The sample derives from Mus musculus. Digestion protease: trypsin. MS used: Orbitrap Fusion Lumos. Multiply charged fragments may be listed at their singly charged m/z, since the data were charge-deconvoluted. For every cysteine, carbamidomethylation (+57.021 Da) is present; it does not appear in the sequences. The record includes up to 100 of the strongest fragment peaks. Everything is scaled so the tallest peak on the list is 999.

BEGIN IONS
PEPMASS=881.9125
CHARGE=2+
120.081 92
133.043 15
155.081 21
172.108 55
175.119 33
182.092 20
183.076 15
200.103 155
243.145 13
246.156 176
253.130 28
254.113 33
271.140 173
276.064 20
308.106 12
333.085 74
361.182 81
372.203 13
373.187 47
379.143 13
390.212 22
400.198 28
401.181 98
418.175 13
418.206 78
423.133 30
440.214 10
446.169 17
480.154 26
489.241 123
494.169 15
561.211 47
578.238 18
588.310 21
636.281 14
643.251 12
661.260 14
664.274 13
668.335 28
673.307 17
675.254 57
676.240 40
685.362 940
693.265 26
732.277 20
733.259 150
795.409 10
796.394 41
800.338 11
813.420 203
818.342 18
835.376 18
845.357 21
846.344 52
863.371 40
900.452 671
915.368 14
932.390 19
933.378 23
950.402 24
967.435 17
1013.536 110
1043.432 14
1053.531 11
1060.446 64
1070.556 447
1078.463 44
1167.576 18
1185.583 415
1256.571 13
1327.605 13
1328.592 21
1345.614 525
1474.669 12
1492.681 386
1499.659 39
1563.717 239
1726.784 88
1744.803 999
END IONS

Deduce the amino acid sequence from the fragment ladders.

The 2+ precursor at m/z 881.9125 corresponds to a neutral mass of 1761.810 Da.

The y series is read from the C-terminus and starts from water plus a proton (19.018):
y1 175.119: +156.101 = R
y2 246.156: +71.037 = A
y3 361.182: +115.026 = D
y4 489.241: +128.059 = Q
y5 588.310: +99.069 = V
y6 685.362: +97.052 = P
y7 813.420: +128.058 = Q
y8 900.452: +87.032 = S
y9 1013.536: +113.084 = L/I
y10 1070.556: +57.020 = G
y11 1185.583: +115.027 = a gap consistent with D
y12 1345.614: +160.031 = C(+57.02)
y13 1492.681: +147.067 = F
y14 1563.717: +71.036 = A
Delta (MH+ - last y): 199.10 = a gap that could be A + Q

With a proton (1.007) as the starting point, the b ladder from the N-terminus reads:
b2 200.103: +199.096 = a gap that could be A + Q
b3 271.140: +71.037 = A
b4 418.206: +147.066 = F
b5 578.238: +160.032 = C(+57.02)
b6 693.265: +115.027 = a gap consistent with D
b8 863.371: +170.106 = a gap that could be A + V, or G + L/I
b9 950.402: +87.031 = S
b10 1078.463: +128.061 = Q

Combined: <gap 199.096>AFC<gap 115.027>GLSQPVQDAR. These steps give only the mass of each gap. L = Leu or Ile.

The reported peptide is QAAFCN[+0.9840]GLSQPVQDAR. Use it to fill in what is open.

199.096 = QA (calculated 199.096)
115.027 = N[+0.9840] (calculated 115.027)
Its calculated mass is 1761.810 Da, and the precursor gives 1761.810.

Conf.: secure, 99%
Explained peaks: 175.119 y1, 246.156 y2, 361.182 y3, 489.241 y4, 588.310 y5, 685.362 y6, 813.420 y7, 900.452 y8, 1013.536 y9, 1070.556 y10, 1185.583 y11, 1345.614 y12, 673.307 y12++, 1492.681 y13, 1563.717 y14, 200.103 b2, 271.140 b3, 418.206 b4, 578.238 b5, 693.265 b6, 863.371 b8, 950.402 b9, 1078.463 b10, 668.335 y6-NH3, 795.409 y7-H2O, 796.394 y7-NH3, 1053.531 y10-NH3, 1167.576 y11-H2O, 1327.605 y12-H2O, 1328.592 y12-NH3, 1474.669 y13-H2O, 182.092 b2-H2O, 183.076 b2-NH3, 253.130 b3-H2O, 254.113 b3-NH3, 400.198 b4-H2O, 401.181 b4-NH3, 561.211 b5-NH3, 675.254 b6-H2O, 676.240 b6-NH3, 732.277 b7-H2O, 733.259 b7-NH3, 845.357 b8-H2O, 846.344 b8-NH3, 932.390 b9-H2O, 933.378 b9-NH3, 1060.446 b10-H2O, 1256.571 b12-H2O, 1499.659 b14-H2O, 172.108 a2, 243.145 a3, 390.212 a4, 835.376 a8, 276.064 internal CN[+0.9840], 308.106 internal FC, 333.085 internal CN[+0.9840]G, 379.143 internal AFC, 423.133 internal FCN[+0.9840], 440.214 internal PVQD, 446.169 internal CN[+0.9840]GL, 480.154 internal FCN[+0.9840]G, 494.169 internal AFCN[+0.9840], 120.081 immonium F, 133.043 immonium C(cam)